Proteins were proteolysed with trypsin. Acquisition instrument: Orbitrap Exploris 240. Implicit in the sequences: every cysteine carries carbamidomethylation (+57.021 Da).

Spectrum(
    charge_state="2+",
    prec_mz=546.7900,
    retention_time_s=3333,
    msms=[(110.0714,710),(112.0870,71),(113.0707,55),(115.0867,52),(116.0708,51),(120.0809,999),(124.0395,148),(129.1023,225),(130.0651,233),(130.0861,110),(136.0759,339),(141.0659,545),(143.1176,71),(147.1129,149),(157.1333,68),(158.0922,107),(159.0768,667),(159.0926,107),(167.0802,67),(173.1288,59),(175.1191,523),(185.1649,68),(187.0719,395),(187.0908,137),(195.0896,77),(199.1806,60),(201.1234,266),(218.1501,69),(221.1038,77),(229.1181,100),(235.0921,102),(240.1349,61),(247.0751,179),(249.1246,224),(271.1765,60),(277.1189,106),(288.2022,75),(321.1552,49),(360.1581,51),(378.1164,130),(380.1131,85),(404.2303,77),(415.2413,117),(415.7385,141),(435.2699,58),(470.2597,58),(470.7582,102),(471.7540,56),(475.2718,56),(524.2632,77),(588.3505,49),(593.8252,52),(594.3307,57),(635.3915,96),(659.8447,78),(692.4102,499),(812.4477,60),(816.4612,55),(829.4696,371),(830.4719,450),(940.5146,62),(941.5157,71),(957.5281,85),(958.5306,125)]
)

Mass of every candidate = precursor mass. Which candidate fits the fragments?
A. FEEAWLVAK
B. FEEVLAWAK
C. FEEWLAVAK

FEEVLAWAK, labeled B. For the b and y ions, the match counts are 4 for A, 7 for B and 4 for C.

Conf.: 99%
Fragment assignments:
147.11	y1
218.15	y2
404.23	y3
475.27	y4
588.35	y5
816.46	y7
277.12	b2
129.10	y1-H2O
130.09	y1-NH3
201.12	y2-NH3
249.12	a2
120.08	immonium F
159.09	immonium W
Probably mixed in: GEMMDLQHGSLFLR, charge 3, m/z 545.26; its peaks: y1 175.12, b2 187.07, y2 288.20, y3 435.27, y5 635.39, y6 692.41, y7 829.47, y8 957.53